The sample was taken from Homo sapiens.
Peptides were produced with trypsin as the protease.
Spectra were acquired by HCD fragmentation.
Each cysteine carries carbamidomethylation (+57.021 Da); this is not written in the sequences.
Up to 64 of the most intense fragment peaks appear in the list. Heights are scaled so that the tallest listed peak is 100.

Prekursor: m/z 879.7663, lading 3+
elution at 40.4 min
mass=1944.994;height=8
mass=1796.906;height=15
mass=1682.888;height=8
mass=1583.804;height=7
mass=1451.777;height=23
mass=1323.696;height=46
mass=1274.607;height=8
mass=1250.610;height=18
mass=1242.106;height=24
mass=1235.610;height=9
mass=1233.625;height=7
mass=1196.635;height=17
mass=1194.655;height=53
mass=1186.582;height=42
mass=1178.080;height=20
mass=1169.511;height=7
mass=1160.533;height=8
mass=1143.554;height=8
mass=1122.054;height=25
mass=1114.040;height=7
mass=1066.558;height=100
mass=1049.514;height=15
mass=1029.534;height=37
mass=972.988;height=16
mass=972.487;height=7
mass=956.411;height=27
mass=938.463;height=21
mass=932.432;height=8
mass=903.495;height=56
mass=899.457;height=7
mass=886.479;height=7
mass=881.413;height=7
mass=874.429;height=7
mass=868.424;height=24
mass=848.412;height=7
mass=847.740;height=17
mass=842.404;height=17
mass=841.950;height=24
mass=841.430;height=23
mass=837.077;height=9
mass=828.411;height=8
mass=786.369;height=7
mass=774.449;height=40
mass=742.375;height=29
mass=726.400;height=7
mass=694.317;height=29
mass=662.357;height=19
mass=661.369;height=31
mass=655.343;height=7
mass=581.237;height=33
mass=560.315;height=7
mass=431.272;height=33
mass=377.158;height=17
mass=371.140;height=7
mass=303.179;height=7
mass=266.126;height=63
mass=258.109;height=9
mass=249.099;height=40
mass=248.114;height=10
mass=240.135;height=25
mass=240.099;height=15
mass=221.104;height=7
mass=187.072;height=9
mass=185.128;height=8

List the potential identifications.
  HQEGEIFDTEKEKYEITEQRK | 99%

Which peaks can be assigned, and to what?
187.072 -> EG internal, 240.099 -> QE-H2O internal, 248.114 -> b2-H2O, 249.099 -> b2-NH3, 258.109 -> QE internal, 266.126 -> b2, 377.158 -> b3-H2O, 431.272 -> y3, 560.315 -> y4, 581.237 -> b5, 661.369 -> y5, 662.357 -> y10++, 694.317 -> b6, 726.400 -> y11++, 774.449 -> y6, 786.369 -> b13++, 841.430 -> y13++, 886.479 -> y7-NH3, 903.495 -> y7, 932.432 -> b15++, 956.411 -> b8, 972.487 -> y15++, 1049.514 -> y8-NH3, 1066.558 -> y8, 1122.054 -> y18++, 1178.080 -> y19-NH3++, 1186.582 -> y19++, 1194.655 -> y9, 1242.106 -> y20-NH3++, 1250.610 -> y20++, 1323.696 -> y10, 1451.777 -> y11, 1796.906 -> y14